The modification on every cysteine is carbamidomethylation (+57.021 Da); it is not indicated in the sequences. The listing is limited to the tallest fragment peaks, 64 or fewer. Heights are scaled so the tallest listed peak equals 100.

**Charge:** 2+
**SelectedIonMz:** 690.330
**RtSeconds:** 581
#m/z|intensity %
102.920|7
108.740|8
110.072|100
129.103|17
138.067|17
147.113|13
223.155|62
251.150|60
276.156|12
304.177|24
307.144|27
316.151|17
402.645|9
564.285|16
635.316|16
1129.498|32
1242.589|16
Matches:
1. HLADGNHASGLCK, 0.99
Monoisotopic mass: 1378.6412 Da
Backbone bonds with an ion: 6 of 12
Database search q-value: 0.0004
Neutral mass: 1378.645 Da
Residues whose order the peaks leave open: A3-H7, S9-L11
Labelled peaks: 147.113 is y1; 307.144 is y2; 564.285 is y5; 635.316 is y6; 1129.498 is y11; 1242.589 is y12; 251.150 is b2; 129.103 is y1-18; 304.177 is b3-18; 223.155 is a2; 110.072 is immonium H

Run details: The protease here was trypsin. The experiment used HCD for fragmentation.